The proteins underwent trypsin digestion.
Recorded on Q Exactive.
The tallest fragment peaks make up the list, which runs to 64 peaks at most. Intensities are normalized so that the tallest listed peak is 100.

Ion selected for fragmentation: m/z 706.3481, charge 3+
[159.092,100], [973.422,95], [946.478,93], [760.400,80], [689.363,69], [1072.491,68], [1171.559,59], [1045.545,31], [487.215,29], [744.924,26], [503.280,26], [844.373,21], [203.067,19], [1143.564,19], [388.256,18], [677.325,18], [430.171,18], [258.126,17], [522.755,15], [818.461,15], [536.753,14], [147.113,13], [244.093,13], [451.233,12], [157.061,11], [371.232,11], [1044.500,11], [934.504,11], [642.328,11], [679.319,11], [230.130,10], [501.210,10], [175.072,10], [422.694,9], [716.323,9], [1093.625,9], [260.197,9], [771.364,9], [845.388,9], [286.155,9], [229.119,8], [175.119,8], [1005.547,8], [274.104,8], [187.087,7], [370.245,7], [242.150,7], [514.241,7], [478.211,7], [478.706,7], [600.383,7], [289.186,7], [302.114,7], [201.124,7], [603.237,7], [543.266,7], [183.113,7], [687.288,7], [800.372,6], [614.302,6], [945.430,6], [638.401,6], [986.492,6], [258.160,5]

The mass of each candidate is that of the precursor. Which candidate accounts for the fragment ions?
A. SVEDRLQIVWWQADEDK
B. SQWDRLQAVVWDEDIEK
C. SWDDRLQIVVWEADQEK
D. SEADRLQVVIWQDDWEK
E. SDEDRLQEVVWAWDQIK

The answer is SDEDRLQEVVWAWDQIK, option E. Count of matched b and y ions: 1 for A, 1 for B, 1 for C, 1 for D and 19 for E.

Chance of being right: 99%
Assigned peaks: 159.09 -> imm(W), 973.42 -> b8, 946.48 -> y7, 760.40 -> y6, 689.36 -> y5, 1072.49 -> b9, 1171.56 -> b10, 1045.55 -> y8, 487.22 -> b8(2+), 503.28 -> y4, 844.37 -> b7, 203.07 -> b2, 1143.56 -> a10, 388.26 -> y3, 430.17 -> int WDQ, 258.13 -> int WA, 536.75 -> b9(2+), 147.11 -> y1, 244.09 -> int DQ, 371.23 -> y3-NH3, 1044.50 -> a9, 679.32 -> b11(2+), 230.13 -> int WA-CO, 501.21 -> int AWDQ, 175.07 -> a2, 422.69 -> b7(2+), 716.32 -> b6, 260.20 -> y2, 286.16 -> int VW, 229.12 -> int EV, 370.25 -> y3-H2O, 242.15 -> int LQ, 478.21 -> b8-H2O(2+), 478.71 -> b8-NH3(2+), 302.11 -> int WD, 201.12 -> int EV-CO, 603.24 -> b5, 945.43 -> a8, 258.16 -> int VW-CO